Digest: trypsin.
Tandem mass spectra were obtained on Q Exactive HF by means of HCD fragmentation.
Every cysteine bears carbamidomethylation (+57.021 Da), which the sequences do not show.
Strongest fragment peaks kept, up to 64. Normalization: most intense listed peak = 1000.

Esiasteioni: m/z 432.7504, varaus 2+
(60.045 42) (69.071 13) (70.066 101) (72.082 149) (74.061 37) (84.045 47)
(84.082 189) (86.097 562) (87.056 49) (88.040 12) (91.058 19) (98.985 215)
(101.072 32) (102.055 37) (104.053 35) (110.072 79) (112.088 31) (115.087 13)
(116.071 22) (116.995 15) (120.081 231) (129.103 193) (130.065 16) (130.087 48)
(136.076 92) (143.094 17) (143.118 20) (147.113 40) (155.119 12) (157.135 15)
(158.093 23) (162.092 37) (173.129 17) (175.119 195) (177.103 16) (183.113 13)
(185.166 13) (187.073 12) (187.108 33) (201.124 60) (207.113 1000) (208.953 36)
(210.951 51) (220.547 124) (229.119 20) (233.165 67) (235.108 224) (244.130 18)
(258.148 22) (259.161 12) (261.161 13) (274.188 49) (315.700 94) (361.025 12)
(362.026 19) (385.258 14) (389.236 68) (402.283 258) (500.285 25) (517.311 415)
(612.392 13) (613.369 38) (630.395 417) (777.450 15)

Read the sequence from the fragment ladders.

Precursor: m/z 432.7504; charge: 2+; neutral mass: 863.486 Da.

The y series is read from the C-terminus and starts from water plus a proton (19.018):
y1 175.119: +156.101 = R
y2 274.188: +99.069 = V
y3 402.283: +128.095 = K
y4 517.311: +115.028 = D
y5 630.395: +113.084 = L/I
What remains between the final y ion and the whole peptide (MH+)? 234.10 = tentatively A + Y, or F + S, or H + P, order unknown

Sequence with mass gaps: [234.10 Da]LDKVR. L stands for leucine or isoleucine, which have the same mass.

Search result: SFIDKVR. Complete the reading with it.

SF weighs 234.100, for the gap of 234.10.
Calculated mass 863.487 Da; observed 863.486 Da.

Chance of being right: 0.99
Peak labels:
60.045  a1
72.082  Imm-V
84.082  Imm-K-NH3
86.097  Imm-L/I
88.040  Imm-D
112.088  Imm-R-NH3
120.081  Imm-F
158.093  y1-NH3
175.119  y1
201.124  int ID-CO
207.113  a2
229.119  int ID
233.165  int FI-CO
235.108  b2
244.130  int DK
259.161  y4(2+)
261.161  int FI
274.188  y2
315.700  y5(2+)
385.258  y3-NH3
389.236  y6(2+)
402.283  y3
500.285  y4-NH3
517.311  y4
613.369  y5-NH3
630.395  y5